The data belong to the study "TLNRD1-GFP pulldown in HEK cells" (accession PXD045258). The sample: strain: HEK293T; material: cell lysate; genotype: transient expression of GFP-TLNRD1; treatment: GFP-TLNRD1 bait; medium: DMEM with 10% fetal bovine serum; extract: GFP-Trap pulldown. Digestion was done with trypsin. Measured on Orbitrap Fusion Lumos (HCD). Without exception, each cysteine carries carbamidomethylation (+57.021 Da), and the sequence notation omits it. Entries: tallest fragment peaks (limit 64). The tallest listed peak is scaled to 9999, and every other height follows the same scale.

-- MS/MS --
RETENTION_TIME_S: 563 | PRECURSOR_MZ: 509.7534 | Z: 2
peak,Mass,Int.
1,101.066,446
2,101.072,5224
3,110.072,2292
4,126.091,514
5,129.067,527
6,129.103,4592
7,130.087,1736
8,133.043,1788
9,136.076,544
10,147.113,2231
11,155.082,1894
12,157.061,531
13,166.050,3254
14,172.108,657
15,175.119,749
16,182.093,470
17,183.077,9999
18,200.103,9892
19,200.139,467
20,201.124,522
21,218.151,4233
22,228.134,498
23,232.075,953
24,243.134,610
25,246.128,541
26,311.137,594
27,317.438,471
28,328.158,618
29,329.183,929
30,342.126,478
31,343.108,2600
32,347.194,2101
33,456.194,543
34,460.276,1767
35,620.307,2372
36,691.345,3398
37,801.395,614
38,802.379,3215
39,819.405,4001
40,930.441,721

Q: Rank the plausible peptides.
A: AQQACIEAK - 99%

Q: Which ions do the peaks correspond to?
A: imm(Q) (101.072), y1-H2O (129.103), y1-NH3 (130.087), imm(C(cam)) (133.043), y1 (147.113), a2 (172.108), b2-H2O (182.093), b2-NH3 (183.077), b2 (200.103), y2-H2O (200.139), y2-NH3 (201.124), y2 (218.151), int AC (232.075), int IE (243.134), b3-NH3 (311.137), b3 (328.158), y3-H2O (329.183), y3 (347.194), y4 (460.276), y5 (620.307), y6 (691.345), y7-H2O (801.395), y7-NH3 (802.379), y7 (819.405), y8-NH3 (930.441)

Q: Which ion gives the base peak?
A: It is b2-NH3 at m/z 183.077: the first 2 residues (AQ), charge 1+ after loss of ammonia.